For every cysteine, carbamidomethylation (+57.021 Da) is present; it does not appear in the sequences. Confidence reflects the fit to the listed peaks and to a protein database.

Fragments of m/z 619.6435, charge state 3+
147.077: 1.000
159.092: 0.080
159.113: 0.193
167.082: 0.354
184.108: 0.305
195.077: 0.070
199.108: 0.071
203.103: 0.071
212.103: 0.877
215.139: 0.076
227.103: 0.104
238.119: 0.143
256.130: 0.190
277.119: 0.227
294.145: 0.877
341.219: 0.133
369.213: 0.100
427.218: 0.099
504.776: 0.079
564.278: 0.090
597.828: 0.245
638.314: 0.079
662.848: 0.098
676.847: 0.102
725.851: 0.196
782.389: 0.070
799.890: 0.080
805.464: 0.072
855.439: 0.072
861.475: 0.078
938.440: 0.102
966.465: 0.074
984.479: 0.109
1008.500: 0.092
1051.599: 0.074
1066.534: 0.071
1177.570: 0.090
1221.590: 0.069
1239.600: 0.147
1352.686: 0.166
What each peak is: y1+ = 147.077 | a2+ = 184.108 | b2-NH3+ = 195.077 | int PT = 199.108 | b2+ = 212.103 | int TL = 215.139 | int EP = 227.103 | int PSA-H2O = 238.119 | int PSA = 256.130 | y2-NH3+ = 277.119 | y2+ = 294.145 | int PSAI = 369.213 | int PTLD = 427.218 | int PTLDH = 564.278 | b6+ = 638.314 | b13++ = 725.851 | b14++ = 782.389 | b8+ = 938.440 | b9+ = 1066.534 | b10-H2O+ = 1177.570
ID: PNPTLDHYKEPSAIFQ
Certainty: good
Modified residues: none
Precursor error: -1.0 ppm
Bonds covered: 7 of 15
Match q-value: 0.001
Source protein: Integrin alpha-E (Itgae, Q60677)
Location: 792-807

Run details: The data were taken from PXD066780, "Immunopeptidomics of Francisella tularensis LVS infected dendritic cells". Digestion protocol: none (no protease). The mass spectrometer was Q Exactive.